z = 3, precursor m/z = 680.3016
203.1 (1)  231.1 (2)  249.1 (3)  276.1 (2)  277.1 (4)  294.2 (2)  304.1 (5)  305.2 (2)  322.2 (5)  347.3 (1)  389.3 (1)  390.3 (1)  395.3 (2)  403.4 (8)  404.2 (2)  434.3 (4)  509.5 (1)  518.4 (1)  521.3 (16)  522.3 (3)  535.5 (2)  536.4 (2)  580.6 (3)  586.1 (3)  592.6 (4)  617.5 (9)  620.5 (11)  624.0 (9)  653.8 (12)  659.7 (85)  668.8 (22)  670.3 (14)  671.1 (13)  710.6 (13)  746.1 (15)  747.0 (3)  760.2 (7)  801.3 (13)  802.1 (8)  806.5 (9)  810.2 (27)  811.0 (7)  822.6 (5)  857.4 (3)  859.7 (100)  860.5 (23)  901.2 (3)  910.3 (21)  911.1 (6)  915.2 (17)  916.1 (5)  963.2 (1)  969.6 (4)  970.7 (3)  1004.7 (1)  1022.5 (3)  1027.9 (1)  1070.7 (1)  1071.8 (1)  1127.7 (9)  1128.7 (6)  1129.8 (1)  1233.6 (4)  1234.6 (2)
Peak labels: a2 (294.2); b2 (322.2); b3-H2O (403.4); b3-H2O isotope (404.2); y3 (434.3); y4 (521.3); y4 isotope (522.3); y9 2+ (580.6); b10 2+ (617.5); y5 (620.5); y10 2+ (624.0); b11 2+ (710.6); y12 2+ (746.1); b12 2+ (760.2); y13-H2O 2+ or y13-NH3 2+ (801.3); y6 (806.5); y13 2+ (810.2); y14 2+ (859.7); y15 2+ (910.3); y8 (1022.5); b10 (1233.6); b10 isotope (1234.6)
Matches:
1. [Carbamidomethyl]-YTVQDESHSEWVSC[Carbamidomethyl]VR: 80%
2. something else: 20%

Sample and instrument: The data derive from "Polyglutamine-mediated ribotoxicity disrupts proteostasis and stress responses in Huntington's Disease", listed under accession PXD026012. The study covers Homo sapiens and Mus musculus. Conditions of this sample: method: CID, ion trap MS/MS peak list (MaxQuant). Protease: trypsin. Fragment m/z values are accurate only to about 0.5.